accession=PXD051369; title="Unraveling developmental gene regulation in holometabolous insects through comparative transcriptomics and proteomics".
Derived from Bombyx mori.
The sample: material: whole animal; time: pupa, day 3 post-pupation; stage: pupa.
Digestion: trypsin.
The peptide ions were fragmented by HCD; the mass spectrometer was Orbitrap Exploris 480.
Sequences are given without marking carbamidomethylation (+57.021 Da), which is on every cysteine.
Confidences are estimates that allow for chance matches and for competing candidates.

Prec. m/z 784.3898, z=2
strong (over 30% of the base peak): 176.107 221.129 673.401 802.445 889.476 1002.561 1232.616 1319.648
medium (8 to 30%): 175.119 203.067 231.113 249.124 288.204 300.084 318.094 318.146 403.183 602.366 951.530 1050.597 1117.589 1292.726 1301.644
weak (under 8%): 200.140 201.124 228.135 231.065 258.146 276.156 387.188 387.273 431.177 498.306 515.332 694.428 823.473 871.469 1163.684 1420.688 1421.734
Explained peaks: y1 +R = 175.119, y2 +L = 288.204, y3 +V = 387.273, y4 +Q = 515.332, y5 +S = 602.366, y6 +A = 673.401, y7 +E = 802.445, y8 +S = 889.476, y9 +L = 1002.561, y10 +D = 1117.589, y11 +N(deam) = 1232.616, y12 +S = 1319.648, y13 +T = 1420.688, b2 +FT = 249.124, y4-17 = 498.306, y8-18 = 871.469, y12-18 = 1301.644, b2-18 = 231.113, b3-18 = 318.146, a2 = 221.129, int. QV-28 = 200.140, int. LS = 201.124, int. SN(deam) = 203.067, int. QV = 228.135, int. SN(deam)D-18 = 300.084, int. SN(deam)D = 318.094, int. SN(deam)DL = 431.177
Top candidate: FTSN(deam)DLSEASQVLR (confidence 90%)
Modified residues: deamidation on N4; Calculated monoisotopic mass: 1566.7526 Da; Explained intensity: 84%; Cleavages seen: 13 of 13; Neutral mass: 1566.765 Da; Order not shown by the fragments: none